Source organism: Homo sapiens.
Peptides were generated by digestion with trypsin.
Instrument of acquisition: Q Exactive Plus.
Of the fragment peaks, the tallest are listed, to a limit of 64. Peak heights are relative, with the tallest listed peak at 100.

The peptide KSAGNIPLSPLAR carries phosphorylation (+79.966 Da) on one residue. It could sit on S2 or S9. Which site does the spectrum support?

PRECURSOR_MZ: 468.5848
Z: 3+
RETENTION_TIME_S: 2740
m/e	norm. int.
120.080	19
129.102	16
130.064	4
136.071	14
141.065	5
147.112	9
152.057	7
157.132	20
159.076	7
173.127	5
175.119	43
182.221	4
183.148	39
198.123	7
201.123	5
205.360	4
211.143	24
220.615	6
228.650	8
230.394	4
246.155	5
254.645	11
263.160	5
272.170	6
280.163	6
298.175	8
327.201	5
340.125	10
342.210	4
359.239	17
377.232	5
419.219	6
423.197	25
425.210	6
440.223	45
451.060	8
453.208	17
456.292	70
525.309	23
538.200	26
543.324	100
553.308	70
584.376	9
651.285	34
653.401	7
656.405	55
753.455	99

Localization to S2 is in line with y5 at 543.324, y6 at 656.405 and y7 at 753.455; localization to S9 is not. Result: site S2, KS[Phospho]AGNIPLSPLAR.

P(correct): 99%
Fragment ions:
175.119,y1
246.155,y2
359.239,y3
456.292,y4
228.650,y4 2+
543.324,y5
656.405,y6
753.455,y7
377.232,y7 2+
538.200,b5
651.285,b6
342.210,y3-NH3
525.309,y5-H2O
263.160,y5-H2O 2+
198.123,b2-H3PO4
440.223,b5-H3PO4
220.615,b5-H3PO4 2+
553.308,b6-H3PO4
173.127,internal LS-CO
183.148,internal IP-CO
201.123,internal LS
211.143,internal IP
280.163,internal PLS-H2O
298.175,internal PLS